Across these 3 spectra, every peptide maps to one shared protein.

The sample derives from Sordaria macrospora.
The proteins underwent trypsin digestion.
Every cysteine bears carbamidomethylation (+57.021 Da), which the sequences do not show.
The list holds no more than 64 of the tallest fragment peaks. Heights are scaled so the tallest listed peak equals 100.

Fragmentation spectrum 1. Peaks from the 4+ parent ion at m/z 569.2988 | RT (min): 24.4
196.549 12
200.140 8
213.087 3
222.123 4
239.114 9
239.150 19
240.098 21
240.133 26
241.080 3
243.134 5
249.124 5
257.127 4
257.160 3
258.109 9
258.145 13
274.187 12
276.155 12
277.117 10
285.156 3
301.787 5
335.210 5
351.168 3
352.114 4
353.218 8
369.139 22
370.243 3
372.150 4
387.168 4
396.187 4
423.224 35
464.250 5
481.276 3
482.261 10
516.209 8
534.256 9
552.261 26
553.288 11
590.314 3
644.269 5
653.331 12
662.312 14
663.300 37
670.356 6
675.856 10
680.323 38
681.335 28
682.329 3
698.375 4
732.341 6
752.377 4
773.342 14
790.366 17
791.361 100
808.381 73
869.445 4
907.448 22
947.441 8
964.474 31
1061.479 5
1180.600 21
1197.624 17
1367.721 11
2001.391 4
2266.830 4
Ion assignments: b2-H2O at 239.150; internal QE-H2O at 240.098; b2-NH3 at 240.133; internal LE at 243.134; internal EF-CO at 249.124; b2 at 257.160; internal QE at 258.109; y2-H2O at 258.145; y2 at 276.155; internal EF at 277.117; internal NLG at 285.156; b3-NH3 at 353.218; b3 at 370.243; internal QEN at 372.150; y3 at 423.224; b4-H2O at 481.276; b4-NH3 at 482.261; y4-H2O at 534.256; y4 at 552.261; b10-H2O++ at 590.314; y5-H2O at 662.312; y5-NH3 at 663.300; b12-NH3++ at 675.856; y5 at 680.323; b6 at 698.375; y6-H2O at 790.366; y6-NH3 at 791.361; y6 at 808.381; y7 at 907.448; y8-NH3 at 947.441; y8 at 964.474; b10-NH3 at 1180.600; b10 at 1197.624; b12 at 1367.721
Likeliest peptide: QKLEAQKQENLGVQQEFEK (secure)

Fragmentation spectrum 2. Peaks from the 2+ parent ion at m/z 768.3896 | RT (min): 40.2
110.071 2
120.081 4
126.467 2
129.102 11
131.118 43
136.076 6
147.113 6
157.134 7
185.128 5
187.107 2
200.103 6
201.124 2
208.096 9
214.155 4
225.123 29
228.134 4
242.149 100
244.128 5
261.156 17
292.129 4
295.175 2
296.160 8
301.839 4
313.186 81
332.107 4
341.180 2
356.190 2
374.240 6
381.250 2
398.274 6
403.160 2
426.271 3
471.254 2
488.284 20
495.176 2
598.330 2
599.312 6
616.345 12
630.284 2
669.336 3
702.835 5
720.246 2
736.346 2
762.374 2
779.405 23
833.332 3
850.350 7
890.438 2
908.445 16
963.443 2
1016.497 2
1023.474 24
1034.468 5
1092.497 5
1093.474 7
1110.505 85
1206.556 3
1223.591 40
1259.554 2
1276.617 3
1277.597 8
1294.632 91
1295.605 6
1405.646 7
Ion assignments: y1-H2O at 129.102; imm Y at 136.076; y1 at 147.113; internal AL-CO at 157.134; internal AL at 185.128; internal QA at 200.103; internal LS at 201.124; a2 at 214.155; b2-NH3 at 225.123; internal NL at 228.134; b2 at 242.149; y2-NH3 at 244.128; y2 at 261.156; internal YQ at 292.129; b3-H2O at 295.175; b3-NH3 at 296.160; b3 at 313.186; internal SDE at 332.107; y3 at 374.240; a4 at 398.274; b4 at 426.271; y4-NH3 at 471.254; y4 at 488.284; internal SDEY at 495.176; y5-NH3 at 599.312; y5 at 616.345; y12-H2O++ at 702.835; y6-NH3 at 762.374; y6 at 779.405; y7-H2O at 890.438; y7 at 908.445; y8 at 1023.474; y9-H2O at 1092.497; y9-NH3 at 1093.474; y9 at 1110.505; y10-NH3 at 1206.556; y10 at 1223.591; y11-H2O at 1276.617; y11-NH3 at 1277.597; y11 at 1294.632; y12-NH3 at 1405.646
Likeliest peptide: LQALSDEYQNLNK (secure)

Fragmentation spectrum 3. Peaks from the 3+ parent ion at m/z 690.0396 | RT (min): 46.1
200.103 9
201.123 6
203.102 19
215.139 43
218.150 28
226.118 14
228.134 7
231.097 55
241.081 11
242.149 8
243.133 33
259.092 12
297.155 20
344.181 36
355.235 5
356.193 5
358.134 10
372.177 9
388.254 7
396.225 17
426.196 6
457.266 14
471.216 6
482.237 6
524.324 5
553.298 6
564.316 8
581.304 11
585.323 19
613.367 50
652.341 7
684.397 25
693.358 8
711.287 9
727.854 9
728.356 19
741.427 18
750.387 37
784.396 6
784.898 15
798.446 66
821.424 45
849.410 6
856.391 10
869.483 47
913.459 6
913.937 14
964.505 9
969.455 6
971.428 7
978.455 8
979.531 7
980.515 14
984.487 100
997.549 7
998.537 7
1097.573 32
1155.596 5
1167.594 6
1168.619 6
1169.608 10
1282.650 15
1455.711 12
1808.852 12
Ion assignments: y2-NH3 at 201.123; a2 at 203.102; y2 at 218.150; internal GAP at 226.118; b2 at 231.097; internal APQ at 297.155; b3 at 344.181; internal IIQ at 355.235; internal QVQ at 356.193; y4 at 388.254; internal PQAV at 396.225; b4 at 457.266; b5 at 585.323; y6 at 613.367; b6 at 684.397; y8 at 741.427; y9 at 798.446; y10 at 869.483; y11-NH3 at 980.515; y11 at 997.549; y13 at 1155.596
Likeliest peptide: TEIIQVQTSAQAGGAPQAVKA (secure)
Apparently also in the isolation window: IEEELGDNAIYAGENFRK, 3+, precursor 690.00. Ions: b2 at 243.133; b3 at 372.177; y6 at 750.387; y7 at 821.424; b9 at 971.428; y8 at 984.487; y9 at 1097.573; y11 at 1282.650

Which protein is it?
Prefoldin subunit 6 (SMACR_07469, A0A8S8ZHB4).

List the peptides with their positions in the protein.
LQALSDEYQNLNK (9-21), QKLEAQKQENLGVQQEFEK (31-49), TEIIQVQTSAQAGGAPQAVKA (106-126).

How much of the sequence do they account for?
The peptides cover 53 of the 126 residues, i.e. 42%.